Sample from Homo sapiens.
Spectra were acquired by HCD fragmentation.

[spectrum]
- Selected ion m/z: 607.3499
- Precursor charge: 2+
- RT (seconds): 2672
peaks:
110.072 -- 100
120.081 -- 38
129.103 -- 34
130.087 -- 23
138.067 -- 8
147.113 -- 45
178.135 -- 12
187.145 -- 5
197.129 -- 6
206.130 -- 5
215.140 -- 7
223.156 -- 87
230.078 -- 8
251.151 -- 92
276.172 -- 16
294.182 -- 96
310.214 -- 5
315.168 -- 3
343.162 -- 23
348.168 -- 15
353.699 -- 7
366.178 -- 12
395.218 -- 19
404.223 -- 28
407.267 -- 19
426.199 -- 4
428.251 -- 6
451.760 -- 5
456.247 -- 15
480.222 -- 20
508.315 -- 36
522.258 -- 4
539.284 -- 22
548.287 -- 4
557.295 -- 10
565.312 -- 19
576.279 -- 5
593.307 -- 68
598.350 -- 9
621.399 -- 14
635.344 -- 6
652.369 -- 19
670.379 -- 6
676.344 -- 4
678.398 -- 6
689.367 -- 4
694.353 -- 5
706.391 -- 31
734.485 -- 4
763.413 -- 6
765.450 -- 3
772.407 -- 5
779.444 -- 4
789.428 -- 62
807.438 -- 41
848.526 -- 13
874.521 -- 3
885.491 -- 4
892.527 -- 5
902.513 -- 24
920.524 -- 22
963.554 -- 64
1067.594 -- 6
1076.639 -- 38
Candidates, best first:
  HLDNIITIFK - 99%
Elemental formula: C57H92N14O15 | Theoretical neutral mass: 1212.6867 Da | Mass error: -1.2 ppm | Explained intensity: 89% | Neutral mass: 1212.685 Da
Matched peaks: 110.072 [Imm-H], 120.081 [Imm-F], 129.103 [y1-18], 130.087 [y1-17], 147.113 [y1], 187.145 [internal-IT-28], 197.129 [internal-IT-18], 215.140 [internal-IT], 223.156 [a2], 230.078 [internal-DN], 251.151 [b2], 276.172 [y2-18], 294.182 [y2], 343.162 [internal-LDN], 348.168 [b3-18], 353.699 [b6^2], 366.178 [b3], 395.218 [b7-18^2], 404.223 [b7^2], 407.267 [y3], 451.760 [b8-18^2], 456.247 [internal-LDNI], 480.222 [b4], 508.315 [y4], 565.312 [a5], 576.279 [b5-17], 593.307 [b5], 598.350 [prec-18^2], 621.399 [y5], 678.398 [a6], 689.367 [b6-17], 706.391 [b6], 734.485 [y6], 779.444 [a7], 789.428 [b7-18], 807.438 [b7], 848.526 [y7], 892.527 [a8], 902.513 [b8-18], 920.524 [b8], 963.554 [y8], 1067.594 [b9], 1076.639 [y9]